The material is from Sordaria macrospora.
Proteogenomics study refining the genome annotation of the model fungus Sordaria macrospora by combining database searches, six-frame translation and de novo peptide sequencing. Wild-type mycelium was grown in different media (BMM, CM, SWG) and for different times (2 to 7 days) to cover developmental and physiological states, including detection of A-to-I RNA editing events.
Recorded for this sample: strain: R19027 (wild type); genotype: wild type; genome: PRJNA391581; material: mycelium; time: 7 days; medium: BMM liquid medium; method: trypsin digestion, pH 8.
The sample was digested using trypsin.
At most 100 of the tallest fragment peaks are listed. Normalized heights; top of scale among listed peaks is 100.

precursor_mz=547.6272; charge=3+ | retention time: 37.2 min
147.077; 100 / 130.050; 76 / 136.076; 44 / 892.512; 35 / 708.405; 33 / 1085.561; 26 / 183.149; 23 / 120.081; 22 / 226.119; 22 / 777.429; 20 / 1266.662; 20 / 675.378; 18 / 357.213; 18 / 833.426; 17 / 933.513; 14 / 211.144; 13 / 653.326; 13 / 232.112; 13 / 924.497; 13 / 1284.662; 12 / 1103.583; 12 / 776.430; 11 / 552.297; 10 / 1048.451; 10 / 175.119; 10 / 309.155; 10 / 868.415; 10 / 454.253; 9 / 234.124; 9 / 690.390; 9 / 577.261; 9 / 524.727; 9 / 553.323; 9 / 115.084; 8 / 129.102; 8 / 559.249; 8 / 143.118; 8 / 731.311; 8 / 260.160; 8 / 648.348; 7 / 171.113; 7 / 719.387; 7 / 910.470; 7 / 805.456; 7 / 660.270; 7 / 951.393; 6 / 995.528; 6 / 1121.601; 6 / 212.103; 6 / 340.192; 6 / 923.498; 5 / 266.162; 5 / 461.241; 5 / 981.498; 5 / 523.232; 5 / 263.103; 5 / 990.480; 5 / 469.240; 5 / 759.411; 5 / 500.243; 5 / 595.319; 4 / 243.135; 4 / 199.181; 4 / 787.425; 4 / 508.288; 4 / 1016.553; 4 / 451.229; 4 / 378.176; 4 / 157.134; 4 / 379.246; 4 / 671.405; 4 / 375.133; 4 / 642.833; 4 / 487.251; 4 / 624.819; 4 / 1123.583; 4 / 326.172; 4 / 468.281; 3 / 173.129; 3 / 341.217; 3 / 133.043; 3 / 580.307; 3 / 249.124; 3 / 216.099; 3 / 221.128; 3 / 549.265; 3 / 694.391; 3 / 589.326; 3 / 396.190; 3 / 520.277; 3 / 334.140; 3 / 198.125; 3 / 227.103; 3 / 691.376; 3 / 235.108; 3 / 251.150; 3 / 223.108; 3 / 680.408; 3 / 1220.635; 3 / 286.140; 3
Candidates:
  KHLESLPQTSYPLQ | confident
Formula: C74H117N19O23 | Species: Sordaria macrospora
Peak labels: 147.077: y1 | 130.050: y1-NH3 | 136.076: imm(Y) | 708.405: b6 | 183.149: internal LP-CO | 226.119: internal PQ | 357.213: y3 | 933.513: b8 | 211.144: internal LP | 1284.662: b11 | 1103.583: b10-H2O | 552.297: b10-H2O++ | 690.390: b6-H2O | 577.261: internal PQTSY | 260.160: y2 | 805.456: b7 | 1121.601: b10 | 266.162: b2 | 461.241: internal SYPL | 595.319: b5 | 243.135: y2-NH3 | 508.288: b4 | 1016.553: b9-H2O | 379.246: b3 | 642.833: b11++ | 520.277: y4 | 198.125: internal PQ-CO | 691.376: b6-NH3 | 251.150: internal HL | 680.408: a6